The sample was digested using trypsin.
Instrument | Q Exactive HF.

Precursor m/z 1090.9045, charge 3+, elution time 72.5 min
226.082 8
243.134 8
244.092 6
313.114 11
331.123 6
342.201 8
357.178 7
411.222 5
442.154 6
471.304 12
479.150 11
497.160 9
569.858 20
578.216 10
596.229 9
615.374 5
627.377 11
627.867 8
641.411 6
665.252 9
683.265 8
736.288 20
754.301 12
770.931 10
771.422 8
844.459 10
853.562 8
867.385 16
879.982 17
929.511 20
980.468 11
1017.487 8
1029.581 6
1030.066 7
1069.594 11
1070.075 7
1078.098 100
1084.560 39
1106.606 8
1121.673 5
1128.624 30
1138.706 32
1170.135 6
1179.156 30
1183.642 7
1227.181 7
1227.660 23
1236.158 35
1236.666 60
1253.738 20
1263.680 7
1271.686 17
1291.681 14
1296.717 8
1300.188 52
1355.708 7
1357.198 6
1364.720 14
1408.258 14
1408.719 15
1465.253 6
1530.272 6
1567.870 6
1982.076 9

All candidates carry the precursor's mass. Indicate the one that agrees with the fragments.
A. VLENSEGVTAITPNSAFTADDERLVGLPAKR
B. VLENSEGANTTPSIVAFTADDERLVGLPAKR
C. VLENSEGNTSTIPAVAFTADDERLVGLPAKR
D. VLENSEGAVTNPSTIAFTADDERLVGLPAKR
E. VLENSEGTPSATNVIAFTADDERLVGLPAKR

B.

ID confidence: 0.99
Interpreted peaks:
  471.304 y4
  641.411 y6
  853.562 y8
  1138.706 y10
  569.858 y10(2+)
  1253.738 y11
  627.377 y11(2+)
  770.931 y14(2+)
  844.459 y15(2+)
  879.982 y16(2+)
  929.511 y17(2+)
  1029.581 y19(2+)
  1078.098 y20(2+)
  1128.624 y21(2+)
  1179.156 y22(2+)
  1236.158 y23(2+)
  1271.686 y24(2+)
  1300.188 y25(2+)
  1364.720 y26(2+)
  1408.258 y27(2+)
  1465.253 y28(2+)
  342.201 b3
  1121.673 y10-17
  1069.594 y20-17(2+)
  1170.135 y22-18(2+)
  1227.181 y23-18(2+)
  1227.660 y23-17(2+)
  1291.681 y25-17(2+)
  1355.708 y26-18(2+)
  226.082 internal EN-18
  243.134 internal LE
  244.092 internal EN
  313.114 internal ENS-18
  331.123 internal ENS
  357.178 internal LEN
  1236.666 y23(2+) iso1